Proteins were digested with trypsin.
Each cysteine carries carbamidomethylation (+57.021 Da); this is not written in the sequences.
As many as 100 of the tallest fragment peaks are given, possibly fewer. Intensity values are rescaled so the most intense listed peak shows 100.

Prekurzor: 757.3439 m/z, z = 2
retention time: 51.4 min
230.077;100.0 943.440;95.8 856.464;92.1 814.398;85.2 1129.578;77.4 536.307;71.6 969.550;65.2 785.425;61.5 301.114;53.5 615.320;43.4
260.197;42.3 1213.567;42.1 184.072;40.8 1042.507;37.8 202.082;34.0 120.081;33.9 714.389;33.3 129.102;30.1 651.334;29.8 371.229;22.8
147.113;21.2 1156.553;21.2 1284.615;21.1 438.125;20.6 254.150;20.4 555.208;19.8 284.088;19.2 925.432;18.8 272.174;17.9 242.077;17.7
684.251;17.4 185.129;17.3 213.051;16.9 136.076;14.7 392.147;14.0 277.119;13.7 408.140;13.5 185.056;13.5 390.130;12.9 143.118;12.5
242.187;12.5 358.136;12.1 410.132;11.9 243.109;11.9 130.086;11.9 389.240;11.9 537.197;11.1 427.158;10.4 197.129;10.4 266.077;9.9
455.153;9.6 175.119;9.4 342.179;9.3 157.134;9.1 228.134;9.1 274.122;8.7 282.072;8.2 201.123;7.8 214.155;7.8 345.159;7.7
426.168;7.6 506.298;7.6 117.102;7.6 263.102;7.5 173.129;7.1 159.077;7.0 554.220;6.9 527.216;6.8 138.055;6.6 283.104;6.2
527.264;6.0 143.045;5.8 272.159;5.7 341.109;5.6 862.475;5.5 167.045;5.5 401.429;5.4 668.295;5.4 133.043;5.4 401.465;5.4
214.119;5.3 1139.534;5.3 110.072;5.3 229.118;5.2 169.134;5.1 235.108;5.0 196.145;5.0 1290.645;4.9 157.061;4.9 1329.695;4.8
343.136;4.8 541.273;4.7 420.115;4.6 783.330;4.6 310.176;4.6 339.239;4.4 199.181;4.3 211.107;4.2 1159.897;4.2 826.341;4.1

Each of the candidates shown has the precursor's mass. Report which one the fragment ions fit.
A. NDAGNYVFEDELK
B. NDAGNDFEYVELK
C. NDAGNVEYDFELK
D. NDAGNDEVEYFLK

(C)

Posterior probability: 99%
Labelled peaks: immonium F = 120.081, y1-H2O = 129.102, y1-NH3 = 130.086, immonium Y = 136.076, y1 = 147.113, internal-VE-CO = 201.123, a2 = 202.082, internal-VE-H2O = 211.107, b2-NH3 = 213.051, internal-NV = 214.119, internal-VE = 229.118, b2 = 230.077, internal-DF-CO = 235.108, y2-H2O = 242.187, internal-AGN = 243.109, y2 = 260.197, internal-DF = 263.102, internal-FE = 277.119, b3-H2O = 283.104, b3-NH3 = 284.088, b3 = 301.114, b4-NH3 = 341.109, internal-AGNV = 342.179, b4 = 358.136, y3-H2O = 371.229, y3 = 389.240, internal-EYD-H2O = 390.130, internal-DFE = 392.147, internal-EYD = 408.140, internal-YDF = 426.168, b5-NH3 = 455.153, y4 = 536.307, b6-NH3 = 554.220, internal-EYDF = 555.208, y5 = 651.334, y6 = 814.398, y7-H2O = 925.432, y7 = 943.440, y8 = 1042.507, y9-NH3 = 1139.534, y9 = 1156.553, y10 = 1213.567, y11 = 1284.615
Likely also present: LASLCLAAVGNATPR [z=2] - y1 = 175.119, b2 = 185.129, b3 = 272.159, y2 = 272.174, y6 = 615.320, y7 = 714.389, y8 = 785.425, y9 = 856.464, y10 = 969.550, y11 = 1129.578, y13 = 1329.695